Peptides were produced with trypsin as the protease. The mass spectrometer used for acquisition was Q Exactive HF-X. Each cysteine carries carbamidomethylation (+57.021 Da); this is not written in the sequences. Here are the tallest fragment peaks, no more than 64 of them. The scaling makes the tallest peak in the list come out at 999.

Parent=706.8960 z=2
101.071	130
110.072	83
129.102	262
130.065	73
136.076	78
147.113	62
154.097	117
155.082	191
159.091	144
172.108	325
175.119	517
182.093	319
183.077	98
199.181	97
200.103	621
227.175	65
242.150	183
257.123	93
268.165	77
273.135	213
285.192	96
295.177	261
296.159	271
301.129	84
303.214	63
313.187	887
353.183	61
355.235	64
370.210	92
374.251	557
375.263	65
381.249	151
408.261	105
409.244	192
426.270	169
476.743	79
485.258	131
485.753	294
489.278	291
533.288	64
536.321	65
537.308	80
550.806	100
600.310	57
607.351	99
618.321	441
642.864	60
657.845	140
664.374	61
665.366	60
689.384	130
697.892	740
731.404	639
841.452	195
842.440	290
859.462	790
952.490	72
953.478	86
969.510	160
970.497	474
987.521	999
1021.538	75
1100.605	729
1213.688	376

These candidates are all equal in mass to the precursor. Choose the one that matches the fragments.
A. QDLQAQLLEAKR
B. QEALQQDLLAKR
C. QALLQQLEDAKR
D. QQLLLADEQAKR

Answer: C

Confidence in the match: 99%
Peak labels: 987.521 y8, 313.187 b3, 859.462 y7, 697.892 precursor-H2O++, 1100.605 y9, 731.404 y6, 200.103 b2, 374.251 y3, 175.119 y1, 970.497 y8-NH3, 618.321 y5, 1213.688 y10, 172.108 a2, 182.093 b2-H2O, 485.753 y8-NH3++, 489.278 y4, 842.440 y7-NH3, 296.159 b3-NH3, 295.177 b3-H2O, 841.452 y7-H2O, 409.244 b4-NH3, 242.150 int LQ, 426.270 b4, 969.510 y8-H2O, 485.258 y8-H2O++, 101.071 a1, 408.261 b4-H2O, 550.806 y9++, 607.351 y10++, 183.077 b2-NH3, 199.181 int LL-CO, 285.192 a3, 257.123 int QQ, 370.210 int LQQ, 537.308 b5-NH3, 1021.538 b9-H2O, 536.321 b5-H2O, 227.175 int LL, 355.235 int LLQ, 303.214 y2, 664.374 b6-H2O, 642.864 y11++, 665.366 b6-NH3, 600.310 y5-H2O